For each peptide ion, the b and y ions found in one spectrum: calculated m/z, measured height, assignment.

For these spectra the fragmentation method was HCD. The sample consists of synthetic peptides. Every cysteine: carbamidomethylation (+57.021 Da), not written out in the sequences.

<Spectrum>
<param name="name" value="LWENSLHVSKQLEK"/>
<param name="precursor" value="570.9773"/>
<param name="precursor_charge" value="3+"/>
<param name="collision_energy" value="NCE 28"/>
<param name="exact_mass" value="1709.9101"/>
<mass_to_charge>147.113 276.155 300.171 484.780 541.322 584.838 641.859 706.381 732.425 799.420 831.493 968.552</mass_to_charge>
<intensity>20 10 180 30 10 30 140 1000 40 490 30 30</intensity>
<annotation>"y1" "y2" "b2" "y8++" "y9++" "y10++" "y11++" "y12++" "y6" "y13++" "y7" "y8"</annotation>
</Spectrum>

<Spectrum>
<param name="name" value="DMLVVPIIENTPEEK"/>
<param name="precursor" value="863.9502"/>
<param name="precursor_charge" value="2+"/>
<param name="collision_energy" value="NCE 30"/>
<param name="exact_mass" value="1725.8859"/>
<mass_to_charge>147.113 247.075 360.159 459.227 502.251 558.296 585.306 603.298 634.840 717.341 846.384 959.468 1072.552 1169.605 1268.673 1367.742</mass_to_charge>
<intensity>100 290 810 620 140 90 200 50 40 50 100 70 40 1000 200 30</intensity>
<annotation>"y1" "b2" "b3" "b4" "y4" "b5" "y10++" "y5" "y11++" "y6" "y7" "y8" "y9" "y10" "y11" "y12"</annotation>
</Spectrum>

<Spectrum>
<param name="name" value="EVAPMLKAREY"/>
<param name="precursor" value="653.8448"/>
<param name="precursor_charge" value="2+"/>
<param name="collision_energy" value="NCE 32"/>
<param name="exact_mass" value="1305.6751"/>
<mass_to_charge>182.081 229.118 300.155 390.224 455.744 467.225 504.271 538.262 539.789 563.308 589.324 666.357 779.441 910.482 1007.534 1078.571</mass_to_charge>
<intensity>40 260 30 30 100 50 1000 220 390 30 20 350 390 260 760 250</intensity>
<annotation>"y1" "b2" "b3" "y6++" "y7++" "y3" "y8++" "y4" "y9++" "b10++" "y10++" "y5" "y6" "y7" "y8" "y9"</annotation>
</Spectrum>

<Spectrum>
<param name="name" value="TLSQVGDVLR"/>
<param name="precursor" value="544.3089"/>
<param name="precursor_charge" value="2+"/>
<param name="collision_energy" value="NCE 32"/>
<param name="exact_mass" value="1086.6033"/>
<mass_to_charge>175.119 215.139 288.203 302.171 387.271 430.230 437.243 502.298 529.298 559.320 658.388 786.447 873.479</mass_to_charge>
<intensity>100 220 30 40 120 30 10 40 10 470 410 150 1000</intensity>
<annotation>"y1" "b2" "y2" "b3" "y3" "b4" "y8++" "y4" "b5" "y5" "y6" "y7" "y8"</annotation>
</Spectrum>